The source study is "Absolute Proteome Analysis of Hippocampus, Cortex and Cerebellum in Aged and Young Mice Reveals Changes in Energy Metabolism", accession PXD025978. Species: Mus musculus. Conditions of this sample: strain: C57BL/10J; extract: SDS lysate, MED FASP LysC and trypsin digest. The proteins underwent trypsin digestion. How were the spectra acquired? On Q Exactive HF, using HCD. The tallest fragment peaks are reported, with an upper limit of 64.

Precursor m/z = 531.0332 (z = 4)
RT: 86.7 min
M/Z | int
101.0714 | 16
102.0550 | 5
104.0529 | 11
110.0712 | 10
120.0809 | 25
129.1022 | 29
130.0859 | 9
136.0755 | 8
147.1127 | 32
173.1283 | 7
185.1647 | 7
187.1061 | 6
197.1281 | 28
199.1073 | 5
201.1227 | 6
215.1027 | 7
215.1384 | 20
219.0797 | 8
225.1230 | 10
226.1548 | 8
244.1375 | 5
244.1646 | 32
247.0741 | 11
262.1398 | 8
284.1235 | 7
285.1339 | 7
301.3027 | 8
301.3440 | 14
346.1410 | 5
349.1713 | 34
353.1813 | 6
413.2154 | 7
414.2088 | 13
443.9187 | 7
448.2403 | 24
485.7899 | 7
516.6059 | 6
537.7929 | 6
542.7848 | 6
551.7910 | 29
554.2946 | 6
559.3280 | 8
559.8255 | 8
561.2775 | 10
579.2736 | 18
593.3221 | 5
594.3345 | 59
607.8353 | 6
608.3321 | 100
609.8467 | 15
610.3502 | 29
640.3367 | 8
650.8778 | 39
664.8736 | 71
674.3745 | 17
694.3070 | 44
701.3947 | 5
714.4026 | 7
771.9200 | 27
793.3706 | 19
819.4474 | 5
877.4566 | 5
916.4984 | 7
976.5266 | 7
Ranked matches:
1) RAADFIQRGSLIVDMVSDK 0.99
Modifications: none; Molecular formula: C91H153N27O29S; Theoretical neutral mass: 2120.1048 Da; Backbone bonds with an ion: 11 of 18; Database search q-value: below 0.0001; Species: Mus musculus; Residues the ladder does not order: R1-D4, I6-S10
Ion assignments: 101.0714 is immonium Q | 104.0529 is immonium M | 120.0809 is immonium F | 129.1022 is y1-H2O | 130.0859 is y1-NH3 | 147.1127 is y1 | 173.1283 is internal SL-CO | 187.1061 is internal VS | 201.1227 is internal SL | 215.1027 is internal VD | 219.0797 is internal DM-CO | 247.0741 is internal DM | 262.1398 is y2 | 346.1410 is internal VDM | 349.1713 is y3 | 414.2088 is b4 | 448.2403 is y4 | 542.7848 is b10-H2O 2+ | 551.7910 is b10 2+ | 561.2775 is b5 | 608.3321 is b11 2+ | 664.8736 is b12 2+ | 694.3070 is y6 | 714.4026 is b13 2+ | 771.9200 is b14 2+ | 793.3706 is y7